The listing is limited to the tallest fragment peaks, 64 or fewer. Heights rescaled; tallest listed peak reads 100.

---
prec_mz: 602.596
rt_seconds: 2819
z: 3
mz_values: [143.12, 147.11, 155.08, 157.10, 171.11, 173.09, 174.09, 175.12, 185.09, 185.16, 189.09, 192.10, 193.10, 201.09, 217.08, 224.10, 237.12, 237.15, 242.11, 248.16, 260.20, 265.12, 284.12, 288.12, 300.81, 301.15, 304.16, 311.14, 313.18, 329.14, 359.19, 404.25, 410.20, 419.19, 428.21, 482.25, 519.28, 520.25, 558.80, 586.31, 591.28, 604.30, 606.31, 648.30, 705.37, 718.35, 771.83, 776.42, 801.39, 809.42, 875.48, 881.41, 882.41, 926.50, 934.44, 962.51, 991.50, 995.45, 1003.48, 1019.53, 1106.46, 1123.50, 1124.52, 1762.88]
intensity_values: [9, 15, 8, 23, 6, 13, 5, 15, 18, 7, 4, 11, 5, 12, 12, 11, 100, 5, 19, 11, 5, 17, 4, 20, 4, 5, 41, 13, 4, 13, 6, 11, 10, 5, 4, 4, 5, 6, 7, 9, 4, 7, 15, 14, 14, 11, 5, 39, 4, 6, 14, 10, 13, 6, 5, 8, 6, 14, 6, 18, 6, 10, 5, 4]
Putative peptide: TYTDAMQNYNGKDER
Confidence: firm
Other candidates: -
Modified residues: none
Backbone bonds with an ion: 8 of 14
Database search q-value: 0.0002
Source protein: Tetraspanin (Tspan7, A0A9K3Y7X8)
Measured neutral mass: 1804.766 Da
Residues the ladder does not order: T1-Y2, T3-Q7, G11-K12
Peaks accounted for: 175.12 y1, 237.12 a2, 265.12 b2, 288.12 int. TDA, 301.15 int. GKD, 304.16 y2, 419.19 y3, 604.30 y5, 718.35 y6, 881.41 y7, 995.45 y8
Probable second peptide in the scan: VRPASSAASVYAGAGGSGSR, charge 3, m/z 603.31; its peaks: 520.25 y6, 591.28 y7, 648.30 y8, 882.41 y10, 926.50 b10

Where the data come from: The sample originates from Rattus norvegicus. Recorded for this sample: strain: Sprague-Dawley; material: liver; treatment: disulfiram; dose: 100 mg/kg body weight; medium: standard diet; time: 12 weeks. Protease for the digest: trypsin. Instrument: Q Exactive (fragmentation by HCD).